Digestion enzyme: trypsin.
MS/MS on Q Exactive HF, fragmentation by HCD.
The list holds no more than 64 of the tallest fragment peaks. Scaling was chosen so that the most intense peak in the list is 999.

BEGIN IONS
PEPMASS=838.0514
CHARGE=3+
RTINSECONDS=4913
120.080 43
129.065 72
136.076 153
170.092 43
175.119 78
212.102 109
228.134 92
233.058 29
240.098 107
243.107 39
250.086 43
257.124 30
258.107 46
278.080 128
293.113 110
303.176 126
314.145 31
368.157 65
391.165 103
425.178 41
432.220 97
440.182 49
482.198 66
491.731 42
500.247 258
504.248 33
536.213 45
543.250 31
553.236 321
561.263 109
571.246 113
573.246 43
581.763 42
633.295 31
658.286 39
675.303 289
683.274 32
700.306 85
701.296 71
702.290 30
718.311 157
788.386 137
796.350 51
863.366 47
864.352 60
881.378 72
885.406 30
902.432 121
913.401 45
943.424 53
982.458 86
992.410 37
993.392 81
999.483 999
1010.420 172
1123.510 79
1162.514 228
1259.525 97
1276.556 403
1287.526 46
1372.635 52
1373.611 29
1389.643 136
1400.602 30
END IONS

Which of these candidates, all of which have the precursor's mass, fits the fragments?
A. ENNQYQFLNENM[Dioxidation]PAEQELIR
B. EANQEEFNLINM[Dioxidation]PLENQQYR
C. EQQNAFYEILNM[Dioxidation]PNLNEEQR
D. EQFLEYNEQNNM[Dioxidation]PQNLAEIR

It is C, EQQNAFYEILNM[Dioxidation]PNLNEEQR. Matched b and y ion counts: 1 for A, 1 for B, 19 for C and 2 for D.

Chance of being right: 0.90
What each peak is:
120.080 → imm. F
136.076 → imm. Y
175.119 → y1
212.102 → internal PN
228.134 → internal LN
240.098 → b2-H2O
243.107 → internal QN
250.086 → internal NM[Dioxidation]-CO
257.124 → internal QQ
258.107 → b2
278.080 → internal NM[Dioxidation]
293.113 → internal YE
303.176 → y2
314.145 → internal QNA
368.157 → b3-H2O
391.165 → internal LNM[Dioxidation]
432.220 → y3
440.182 → internal FYE
482.198 → b4-H2O
491.731 → y8-NH3²⁺
500.247 → y8²⁺
504.248 → internal ILNM[Dioxidation]
543.250 → y4-H2O
553.236 → b5-H2O
561.263 → y4
571.246 → b5
573.246 → y9-NH3²⁺
581.763 → y9²⁺
658.286 → y5-NH3
675.303 → y5
700.306 → b6-H2O
701.296 → b6-NH3
718.311 → b6
788.386 → y6
863.366 → b7-H2O
864.352 → b7-NH3
881.378 → b7
885.406 → y7-NH3
902.432 → y7
982.458 → y8-NH3
992.410 → b8-H2O
993.392 → b8-NH3
999.483 → y8
1010.420 → b8
1123.510 → b9
1162.514 → y9
1259.525 → y10-NH3
1276.556 → y10
1389.643 → y11